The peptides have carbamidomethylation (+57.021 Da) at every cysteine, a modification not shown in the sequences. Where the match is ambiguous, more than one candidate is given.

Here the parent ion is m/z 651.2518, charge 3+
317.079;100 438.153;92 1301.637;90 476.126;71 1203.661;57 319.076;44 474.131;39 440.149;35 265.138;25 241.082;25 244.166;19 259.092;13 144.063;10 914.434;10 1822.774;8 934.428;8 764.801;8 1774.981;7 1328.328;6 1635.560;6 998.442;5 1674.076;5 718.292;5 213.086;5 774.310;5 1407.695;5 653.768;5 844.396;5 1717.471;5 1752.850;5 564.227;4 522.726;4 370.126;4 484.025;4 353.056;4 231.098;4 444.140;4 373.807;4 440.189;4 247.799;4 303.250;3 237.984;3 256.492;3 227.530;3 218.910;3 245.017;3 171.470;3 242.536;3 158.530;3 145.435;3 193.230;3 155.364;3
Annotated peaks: 244.166: y2 +PK, 653.768: y11²⁺, 718.292: y12²⁺ +E, 259.092: b2 +EE, 522.726: y9-H2O²⁺, 774.310: y13-NH3²⁺, 241.082: b2-H2O, 370.126: b3-H2O, 231.098: a2
Match: EEEEEEDEDDDSKEPK, 90%
PTMs: none
Molecular formula: C76H114N18O42
Calculated mass: 1950.7338 Da
Share of listed intensity explained: 11%
Bond coverage: 4 of 15
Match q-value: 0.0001
Organism: Mus musculus
Order not fixed by the main ion series: E6-E14, P15-K16

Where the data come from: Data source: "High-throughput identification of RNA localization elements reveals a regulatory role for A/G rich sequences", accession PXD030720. Organism: Mus musculus. Desthiobiotinylated in vitro transcribed RNA probes on streptavidin beads incubated with differentiated CAD or N2a cell lysate; eluates TCA-precipitated, microwave-assisted trypsin digestion; nanoAcquity UPLC with Q Exactive, HCD; MaxQuant label-free. Proteins were cut into peptides with trypsin. MS used: Q Exactive HF. Processing: isotope clusters collapsed and converted to charge 1; other peaks left as measured.